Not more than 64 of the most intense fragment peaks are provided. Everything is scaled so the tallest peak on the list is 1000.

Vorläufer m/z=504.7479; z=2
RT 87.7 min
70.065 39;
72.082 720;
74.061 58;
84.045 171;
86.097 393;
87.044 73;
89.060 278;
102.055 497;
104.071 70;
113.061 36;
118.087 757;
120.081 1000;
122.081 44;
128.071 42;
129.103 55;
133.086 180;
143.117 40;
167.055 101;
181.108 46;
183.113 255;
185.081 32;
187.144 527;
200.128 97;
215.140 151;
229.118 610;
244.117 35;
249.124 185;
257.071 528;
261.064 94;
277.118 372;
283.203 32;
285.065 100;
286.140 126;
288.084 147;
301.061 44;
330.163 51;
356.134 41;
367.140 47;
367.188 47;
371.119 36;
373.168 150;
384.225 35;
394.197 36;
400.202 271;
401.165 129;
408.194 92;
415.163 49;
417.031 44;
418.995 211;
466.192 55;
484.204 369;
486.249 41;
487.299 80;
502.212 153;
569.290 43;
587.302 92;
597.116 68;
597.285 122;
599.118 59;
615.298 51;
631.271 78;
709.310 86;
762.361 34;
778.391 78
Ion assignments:
mz,ion
118.087,y1+ +V
394.197,y3+ +FE
215.140,b2+ +TI
330.163,b3+ +D
502.212,b5+ +DG
615.298,b6+ +I
762.361,b7+ +F
229.118,y2-H2O+
484.204,b5-H2O+
597.285,b6-H2O+
74.061,a1+
187.144,a2+
587.302,a6+
249.124,internal FE-CO
277.118,internal FE
286.140,internal DGI
288.084,internal DDG
401.165,internal IDDG
72.082,imm. V
84.045,imm. E-H2O
86.097,imm. L/I
102.055,imm. E
120.081,imm. F
Putative peptide: TIDDGIFEV
Confidence in the match: almost certain, 98%
Calculated mass: 1007.4811 Da
Precursor mass error: +0.1 ppm
Explained intensity: 64%
Bonds covered: 6 of 8
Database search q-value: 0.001
Order not shown by the fragments: T1-I2, D4-G5

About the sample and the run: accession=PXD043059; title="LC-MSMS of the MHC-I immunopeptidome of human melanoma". Sample origin: Homo sapiens. Sample conditions: extract: MHC class I immunoprecipitated peptides. The peptides were analyzed without enzymatic digestion. Spectrometer: orbitrap.